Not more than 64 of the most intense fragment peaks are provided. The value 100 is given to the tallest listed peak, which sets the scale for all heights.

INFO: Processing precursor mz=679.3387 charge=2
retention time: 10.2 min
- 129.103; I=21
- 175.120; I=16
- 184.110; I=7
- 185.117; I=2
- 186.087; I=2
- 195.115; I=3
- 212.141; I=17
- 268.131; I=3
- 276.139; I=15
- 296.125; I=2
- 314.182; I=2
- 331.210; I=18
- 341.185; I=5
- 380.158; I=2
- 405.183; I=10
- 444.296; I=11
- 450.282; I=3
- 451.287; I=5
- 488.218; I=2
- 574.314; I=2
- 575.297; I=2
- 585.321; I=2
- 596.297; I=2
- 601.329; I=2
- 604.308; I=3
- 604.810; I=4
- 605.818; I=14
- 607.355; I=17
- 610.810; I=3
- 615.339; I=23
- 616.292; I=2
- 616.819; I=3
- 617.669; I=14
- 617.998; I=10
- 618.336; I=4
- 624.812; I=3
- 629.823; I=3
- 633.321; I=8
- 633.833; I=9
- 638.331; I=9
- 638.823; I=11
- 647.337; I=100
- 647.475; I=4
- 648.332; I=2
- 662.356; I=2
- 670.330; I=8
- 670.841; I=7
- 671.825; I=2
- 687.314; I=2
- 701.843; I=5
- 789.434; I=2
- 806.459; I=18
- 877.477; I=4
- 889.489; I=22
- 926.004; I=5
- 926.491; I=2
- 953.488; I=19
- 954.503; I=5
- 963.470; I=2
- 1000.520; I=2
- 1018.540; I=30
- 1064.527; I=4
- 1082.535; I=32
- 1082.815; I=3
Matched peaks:
- y1, 175.120
- y3, 331.210
- y4, 444.296
- y5, 607.355
- y7, 806.459
- y8, 953.488
- y9, 1082.535
- y10^2+, 605.818
- b2, 276.139
- b3, 405.183
- y3-NH3, 314.182
- y7-NH3, 789.434
- y8-CH4SO, 889.489
- y9-CH4SO, 1018.540
- y9-H2O, 1064.527
- b2-CH4SO, 212.141
- b3-CH4SO, 341.185
- b4-CH4SO, 488.218
- b6-CH4SO, 687.314
- b8-CH4SO, 963.470
- prec-CH4SO^2+, 647.337
- prec-H2O^2+, 670.330
Putative IDs:
#1 M(ox)KEM(ox)QAYIGVR - 0.99
PTMs: oxidation on M1 and oxidation on M4
Formula: C57H96N16O18S2
Calculated monoisotopic mass: 1356.6530 Da
Matched intensity: 63%
Protein: Peptidase M29 aminopeptidase II (DEACI_1959, A0A8S0W925)
Position in protein: 85-95
Measured neutral mass: 1356.663 Da
Stretches of unproven order: Q5-A6, G9-V10

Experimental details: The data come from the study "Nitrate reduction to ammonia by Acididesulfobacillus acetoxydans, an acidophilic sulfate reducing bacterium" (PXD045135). The sample material stems from Acididesulfobacillus acetoxydans. Cleavage enzyme: trypsin. Run on Orbitrap Exploris 480, fragmented with HCD.